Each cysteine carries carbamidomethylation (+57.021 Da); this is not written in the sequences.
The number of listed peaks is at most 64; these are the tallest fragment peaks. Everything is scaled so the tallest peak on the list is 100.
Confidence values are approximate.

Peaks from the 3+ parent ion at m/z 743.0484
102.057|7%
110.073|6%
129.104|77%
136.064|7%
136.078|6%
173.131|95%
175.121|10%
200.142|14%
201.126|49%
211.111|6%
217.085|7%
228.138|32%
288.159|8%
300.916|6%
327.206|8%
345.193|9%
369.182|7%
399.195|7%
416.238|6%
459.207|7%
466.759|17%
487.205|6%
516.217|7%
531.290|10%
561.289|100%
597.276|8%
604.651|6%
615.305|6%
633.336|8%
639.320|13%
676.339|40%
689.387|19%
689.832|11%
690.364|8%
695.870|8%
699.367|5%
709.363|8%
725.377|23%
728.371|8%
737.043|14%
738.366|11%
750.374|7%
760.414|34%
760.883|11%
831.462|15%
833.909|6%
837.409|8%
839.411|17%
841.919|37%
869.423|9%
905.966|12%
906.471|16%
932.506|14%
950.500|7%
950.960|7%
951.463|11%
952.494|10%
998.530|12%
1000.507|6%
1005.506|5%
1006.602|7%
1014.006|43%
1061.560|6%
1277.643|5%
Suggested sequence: TVSEKYELSEETAAKPASMR [0.99]
Precursor mass error: +17.7 ppm
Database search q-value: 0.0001
Neutral mass: 2226.123 Da
Order not fixed by the main ion series: Y6-E7, S9-E10, P16-M19
Peaks accounted for:
mz,ion
102.06,Imm-E
136.08,Imm-Y
173.13,a2
175.12,y1
200.14,internal-AK
201.13,b2
217.09,internal-SE
288.16,b3
345.19,y6++
399.20,b4-H2O
416.24,y8++
466.76,y9++
561.29,y5
639.32,y12++
676.34,y18+++
689.39,y6
689.83,b12-H2O++
695.87,y13++
709.36,y19+++
737.04,precursor-H2O+++
831.46,y8
837.41,b7
841.92,y15++
905.97,y16++
906.47,y16++ M+1
932.51,y9
950.50,b8
1014.01,y18++
1061.56,y10
1277.64,y12

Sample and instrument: Conditions of this sample: material: bacterial cells; medium: meat simulation medium; time: exponential growth phase. Digest: trypsin. Tandem mass spectra were obtained on Q Exactive HF-X by means of HCD fragmentation.